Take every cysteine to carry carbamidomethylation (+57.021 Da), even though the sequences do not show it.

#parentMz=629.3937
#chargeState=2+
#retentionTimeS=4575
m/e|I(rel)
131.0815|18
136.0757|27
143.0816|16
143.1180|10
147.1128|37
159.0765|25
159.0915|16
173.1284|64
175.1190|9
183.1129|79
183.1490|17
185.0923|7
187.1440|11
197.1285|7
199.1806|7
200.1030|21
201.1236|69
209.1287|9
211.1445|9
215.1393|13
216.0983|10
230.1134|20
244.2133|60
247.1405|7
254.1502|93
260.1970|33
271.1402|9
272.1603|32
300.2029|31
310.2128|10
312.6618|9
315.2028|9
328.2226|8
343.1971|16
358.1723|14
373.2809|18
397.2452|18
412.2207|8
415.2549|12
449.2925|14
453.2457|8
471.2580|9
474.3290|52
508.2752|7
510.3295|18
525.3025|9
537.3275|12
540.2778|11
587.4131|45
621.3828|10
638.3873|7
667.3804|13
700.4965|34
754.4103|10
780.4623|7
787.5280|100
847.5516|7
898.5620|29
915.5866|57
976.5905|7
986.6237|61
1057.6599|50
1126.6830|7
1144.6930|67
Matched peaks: int. SA-CO 131.08, int. AA 143.08, y1 147.11, int. SA 159.08, a2 173.13, b2-H2O 183.11, int. IT-CO 187.14, int. IT-H2O 197.13, int. AQ 200.10, b2 201.12, int. IT 215.14, int. QS 216.10, int. SAA 230.11, b3-H2O 254.15, y2 260.20, int. AAQ 271.14, b3 272.16, int. IIT-H2O 310.21, a4 315.20, int. IIT 328.22, b4 343.20, int. SAAQ 358.17, y3 373.28, int. SIIT 415.25, y8-H2O++ 449.29, b5-H2O 453.25, b5 471.26, y4 474.33, b6-H2O 540.28, y5 587.41, y6 700.50, y7 787.53, y8-NH3 898.56, y8 915.59, y9 986.62, y10 1057.66, y11-H2O 1126.68, y11 1144.69
Best candidate: ISAAQSIITILK, firm
Theoretical neutral mass: 1256.7704 Da
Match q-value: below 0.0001
Protein: Uncharacterized protein (EHI_030450, C4M457)
Location: 20-31
Organism: Entamoeba histolytica
Precursor neutral mass: 1256.773 Da
Order taken from the database: none

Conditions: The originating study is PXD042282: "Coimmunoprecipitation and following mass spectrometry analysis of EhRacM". The sample was taken from Entamoeba histolytica HM-1:IMSS. The sample: strain: HM-1:IMSS; material: trophozoites; genotype: empty vector (pEhEx-HA mock); treatment: DSP crosslinking; medium: BIS medium; extract: anti-HA co-immunoprecipitation eluate. Proteolysis: trypsin. Instrument | Orbitrap Fusion Lumos.